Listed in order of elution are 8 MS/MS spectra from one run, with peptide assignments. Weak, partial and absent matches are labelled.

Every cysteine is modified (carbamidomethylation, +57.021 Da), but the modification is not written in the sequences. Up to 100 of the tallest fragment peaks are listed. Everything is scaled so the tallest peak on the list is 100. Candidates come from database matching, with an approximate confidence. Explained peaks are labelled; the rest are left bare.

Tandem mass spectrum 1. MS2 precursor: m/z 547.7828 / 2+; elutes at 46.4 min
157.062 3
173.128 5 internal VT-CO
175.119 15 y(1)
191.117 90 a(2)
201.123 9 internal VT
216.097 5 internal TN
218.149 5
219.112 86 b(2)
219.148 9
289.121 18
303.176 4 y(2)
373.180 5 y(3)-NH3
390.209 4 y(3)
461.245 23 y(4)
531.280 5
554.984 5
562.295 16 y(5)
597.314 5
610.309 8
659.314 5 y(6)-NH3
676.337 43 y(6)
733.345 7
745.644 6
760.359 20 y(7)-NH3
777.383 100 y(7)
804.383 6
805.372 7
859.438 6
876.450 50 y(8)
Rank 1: AFVTNTASQR (0.99)
Calculated mass: 1093.5516 Da
Cleavage: one end was not made by the enzyme

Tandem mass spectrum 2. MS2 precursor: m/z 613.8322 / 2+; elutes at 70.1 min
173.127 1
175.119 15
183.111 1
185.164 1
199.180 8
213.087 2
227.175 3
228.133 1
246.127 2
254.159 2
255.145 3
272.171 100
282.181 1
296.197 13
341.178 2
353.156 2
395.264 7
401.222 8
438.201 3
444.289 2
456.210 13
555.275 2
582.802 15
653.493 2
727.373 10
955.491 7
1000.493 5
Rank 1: no confident match

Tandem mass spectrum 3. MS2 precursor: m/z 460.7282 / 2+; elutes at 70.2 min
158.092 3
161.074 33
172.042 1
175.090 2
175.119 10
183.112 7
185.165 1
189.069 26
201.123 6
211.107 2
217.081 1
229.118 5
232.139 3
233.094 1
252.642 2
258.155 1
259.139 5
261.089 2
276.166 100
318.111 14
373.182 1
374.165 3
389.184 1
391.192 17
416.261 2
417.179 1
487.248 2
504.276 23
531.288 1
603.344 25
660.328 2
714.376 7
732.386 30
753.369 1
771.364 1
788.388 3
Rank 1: unidentified

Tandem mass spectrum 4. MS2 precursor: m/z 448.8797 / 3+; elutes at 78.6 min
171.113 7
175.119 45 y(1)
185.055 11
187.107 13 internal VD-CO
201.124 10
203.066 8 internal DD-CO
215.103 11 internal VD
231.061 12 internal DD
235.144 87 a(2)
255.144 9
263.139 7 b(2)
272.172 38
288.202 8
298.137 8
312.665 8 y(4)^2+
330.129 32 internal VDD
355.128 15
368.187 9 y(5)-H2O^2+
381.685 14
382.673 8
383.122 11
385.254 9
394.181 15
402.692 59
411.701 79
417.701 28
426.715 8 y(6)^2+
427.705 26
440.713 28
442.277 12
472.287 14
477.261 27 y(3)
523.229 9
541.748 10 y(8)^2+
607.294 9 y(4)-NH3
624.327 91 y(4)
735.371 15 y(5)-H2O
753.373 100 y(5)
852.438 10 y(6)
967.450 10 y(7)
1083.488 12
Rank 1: YVDDVEFCK[Methyl]R (0.90)
Calculated mass: 1343.6180 Da

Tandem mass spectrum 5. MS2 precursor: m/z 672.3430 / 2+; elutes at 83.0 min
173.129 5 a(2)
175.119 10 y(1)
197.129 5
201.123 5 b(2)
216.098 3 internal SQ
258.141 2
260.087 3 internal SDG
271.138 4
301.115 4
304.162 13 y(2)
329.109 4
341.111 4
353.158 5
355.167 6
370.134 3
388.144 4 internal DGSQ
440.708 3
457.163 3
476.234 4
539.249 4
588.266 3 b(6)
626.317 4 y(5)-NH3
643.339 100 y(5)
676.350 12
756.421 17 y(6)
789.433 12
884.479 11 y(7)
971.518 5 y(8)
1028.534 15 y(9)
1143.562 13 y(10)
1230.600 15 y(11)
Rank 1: ISDGSQIPIEQ[Deamidated]R (0.98)
Calculated mass: 1342.6729 Da

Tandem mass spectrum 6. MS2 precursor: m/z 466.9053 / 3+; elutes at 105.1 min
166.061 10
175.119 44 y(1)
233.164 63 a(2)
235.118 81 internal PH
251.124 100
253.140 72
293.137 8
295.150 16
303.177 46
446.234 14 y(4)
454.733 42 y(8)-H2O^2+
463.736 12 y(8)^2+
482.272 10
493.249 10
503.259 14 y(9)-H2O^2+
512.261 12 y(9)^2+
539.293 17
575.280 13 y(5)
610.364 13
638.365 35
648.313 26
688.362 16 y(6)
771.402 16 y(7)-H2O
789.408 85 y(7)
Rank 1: FIDPHTIEVGDR (0.90)
Calculated mass: 1397.6939 Da

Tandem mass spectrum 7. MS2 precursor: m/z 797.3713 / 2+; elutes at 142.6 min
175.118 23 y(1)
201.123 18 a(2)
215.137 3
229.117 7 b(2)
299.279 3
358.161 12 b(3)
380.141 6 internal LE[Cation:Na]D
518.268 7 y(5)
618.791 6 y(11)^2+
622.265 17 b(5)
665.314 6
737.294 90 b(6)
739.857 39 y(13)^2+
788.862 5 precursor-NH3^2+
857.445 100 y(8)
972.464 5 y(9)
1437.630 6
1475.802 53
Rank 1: DIELEDPLENTGAR + a sodium ion in place of a proton (+21.982 Da) (site open) (0.90)

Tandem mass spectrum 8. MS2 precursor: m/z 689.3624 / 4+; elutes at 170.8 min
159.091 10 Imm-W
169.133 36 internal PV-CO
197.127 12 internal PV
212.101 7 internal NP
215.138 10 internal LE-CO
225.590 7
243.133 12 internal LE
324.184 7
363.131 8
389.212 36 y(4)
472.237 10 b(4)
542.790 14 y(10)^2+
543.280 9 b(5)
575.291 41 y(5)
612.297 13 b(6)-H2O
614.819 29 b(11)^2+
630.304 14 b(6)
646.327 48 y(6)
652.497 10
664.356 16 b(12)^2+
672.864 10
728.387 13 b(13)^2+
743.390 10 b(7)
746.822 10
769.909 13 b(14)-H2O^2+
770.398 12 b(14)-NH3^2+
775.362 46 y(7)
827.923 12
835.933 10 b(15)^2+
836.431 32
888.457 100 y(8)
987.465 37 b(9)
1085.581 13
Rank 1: KE[Methyl]GE[Methyl]ASLEDKIVQTNPVLEAWGNAK (0.55) or K[Methyl]E[Methyl]GEASLEDKIVQTNPVLEAWGNAK (0.15) or K[Methyl]EGE[Methyl]ASLEDKIVQTNPVLEAWGNAK (0.15)

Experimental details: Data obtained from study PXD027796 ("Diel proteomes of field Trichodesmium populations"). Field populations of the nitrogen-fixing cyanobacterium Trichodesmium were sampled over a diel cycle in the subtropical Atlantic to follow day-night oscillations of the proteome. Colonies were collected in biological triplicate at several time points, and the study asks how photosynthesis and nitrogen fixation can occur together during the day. Digestion: trypsin. The instrument in this experiment was Q Exactive HF.